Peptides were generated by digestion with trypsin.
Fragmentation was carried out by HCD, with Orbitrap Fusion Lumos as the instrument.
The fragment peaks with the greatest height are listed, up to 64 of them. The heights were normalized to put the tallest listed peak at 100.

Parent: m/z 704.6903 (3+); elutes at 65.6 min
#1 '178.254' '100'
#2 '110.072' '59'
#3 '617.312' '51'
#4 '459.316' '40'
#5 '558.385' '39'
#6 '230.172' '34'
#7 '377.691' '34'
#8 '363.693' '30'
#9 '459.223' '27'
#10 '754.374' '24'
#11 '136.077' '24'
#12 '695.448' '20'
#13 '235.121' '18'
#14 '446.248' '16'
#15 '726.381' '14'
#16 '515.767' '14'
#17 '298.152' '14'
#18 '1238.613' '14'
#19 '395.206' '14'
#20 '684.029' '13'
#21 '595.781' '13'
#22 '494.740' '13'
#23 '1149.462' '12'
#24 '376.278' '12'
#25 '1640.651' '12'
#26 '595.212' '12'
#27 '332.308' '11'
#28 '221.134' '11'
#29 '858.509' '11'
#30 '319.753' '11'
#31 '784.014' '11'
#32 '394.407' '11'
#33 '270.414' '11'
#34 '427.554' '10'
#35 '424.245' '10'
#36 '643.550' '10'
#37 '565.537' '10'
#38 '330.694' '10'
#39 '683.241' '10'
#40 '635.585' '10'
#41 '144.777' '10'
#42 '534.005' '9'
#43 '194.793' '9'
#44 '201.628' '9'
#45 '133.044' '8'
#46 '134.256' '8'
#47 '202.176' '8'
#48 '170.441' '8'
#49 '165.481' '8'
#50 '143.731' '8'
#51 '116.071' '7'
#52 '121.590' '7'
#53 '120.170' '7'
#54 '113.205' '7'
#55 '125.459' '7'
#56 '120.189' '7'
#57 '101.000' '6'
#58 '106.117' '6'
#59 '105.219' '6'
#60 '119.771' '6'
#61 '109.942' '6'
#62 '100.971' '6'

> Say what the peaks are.
376.278 (y1), 446.248 (b2), 617.312 (b4), 754.374 (b5), 377.691 (b5²⁺), 459.223 (b6²⁺), 515.767 (b7²⁺), 595.781 (b8²⁺), 459.316 (y2-CH4SO), 558.385 (y3-CH4SO), 695.448 (y4-CH4SO), 858.509 (y5-CH4SO), 726.381 (a5), 110.072 (imm(H)), 133.044 (imm(C(cam))), 136.077 (imm(Y)), 230.172 (whole tag)

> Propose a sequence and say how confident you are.
#1 [+229.1629]-TDNGHYLC[+57.0215]YHVM[+15.9949]K[+229.1629], 99%

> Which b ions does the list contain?
b2, b4, b5, b6, b7 and b8.

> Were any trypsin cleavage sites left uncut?
None present.

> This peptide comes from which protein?
GCN5-related N-acetyltransferase (Dhaf_2153, B8FS49), residues 142 to 154.